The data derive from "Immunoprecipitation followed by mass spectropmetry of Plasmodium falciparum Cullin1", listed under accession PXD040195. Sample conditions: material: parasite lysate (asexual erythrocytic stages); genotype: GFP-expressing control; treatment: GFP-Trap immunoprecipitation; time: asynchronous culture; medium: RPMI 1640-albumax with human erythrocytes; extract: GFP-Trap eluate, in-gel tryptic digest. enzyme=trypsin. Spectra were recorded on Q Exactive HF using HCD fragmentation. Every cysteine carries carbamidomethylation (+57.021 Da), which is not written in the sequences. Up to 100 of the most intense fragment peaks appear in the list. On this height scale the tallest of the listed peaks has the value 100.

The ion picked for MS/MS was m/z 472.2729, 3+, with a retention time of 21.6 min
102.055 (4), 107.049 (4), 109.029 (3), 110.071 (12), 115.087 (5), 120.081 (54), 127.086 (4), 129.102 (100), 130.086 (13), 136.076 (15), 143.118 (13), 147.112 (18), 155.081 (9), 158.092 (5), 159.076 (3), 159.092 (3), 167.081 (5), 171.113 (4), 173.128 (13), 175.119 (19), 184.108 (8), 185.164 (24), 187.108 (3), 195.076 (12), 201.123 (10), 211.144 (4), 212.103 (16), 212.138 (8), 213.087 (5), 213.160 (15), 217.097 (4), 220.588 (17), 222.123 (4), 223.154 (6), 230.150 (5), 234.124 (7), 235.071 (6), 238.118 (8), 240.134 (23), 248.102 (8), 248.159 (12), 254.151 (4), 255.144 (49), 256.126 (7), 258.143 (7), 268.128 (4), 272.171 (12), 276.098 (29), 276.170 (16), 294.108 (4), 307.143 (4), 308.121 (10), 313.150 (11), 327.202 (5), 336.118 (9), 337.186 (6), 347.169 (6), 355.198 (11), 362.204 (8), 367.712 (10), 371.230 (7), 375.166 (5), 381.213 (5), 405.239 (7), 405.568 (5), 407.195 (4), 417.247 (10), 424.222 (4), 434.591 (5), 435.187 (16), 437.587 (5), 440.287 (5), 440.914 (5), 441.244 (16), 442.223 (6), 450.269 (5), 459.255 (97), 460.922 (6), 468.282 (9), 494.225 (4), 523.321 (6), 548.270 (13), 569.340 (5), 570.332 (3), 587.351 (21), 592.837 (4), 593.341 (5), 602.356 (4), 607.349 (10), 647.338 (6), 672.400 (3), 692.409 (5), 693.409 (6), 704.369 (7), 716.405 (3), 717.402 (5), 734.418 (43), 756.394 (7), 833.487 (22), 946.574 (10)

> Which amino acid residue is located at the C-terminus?
It is lysine (K).

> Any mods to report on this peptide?
No modifications to list.

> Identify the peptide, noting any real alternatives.
#1 NPGTVLVFKPNTK 99%

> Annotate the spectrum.
120.081 [imm. F] | 129.102 [y1-H2O+] | 130.086 [y1-NH3+] | 147.112 [y1+] | 184.108 [a2+] | 195.076 [b2-NH3+] | 212.103 [b2+] | 230.150 [y2-H2O+] | 240.134 [int GTV-H2O] | 248.159 [y2+] | 258.143 [int GTV] | 313.150 [int PNT] | 355.198 [int PGTV] | 362.204 [y3+] | 367.712 [y6++] | 371.230 [int GTVL] | 417.247 [y7++] | 441.244 [y4-H2O+] | 442.223 [y4-NH3+] | 459.255 [y4+] | 468.282 [int PGTVL] | 523.321 [y9++] | 569.340 [y5-H2O+] | 587.351 [y5+] | 602.356 [y11++] | 716.405 [y6-H2O+] | 734.418 [y6+] | 833.487 [y7+] | 946.574 [y8+]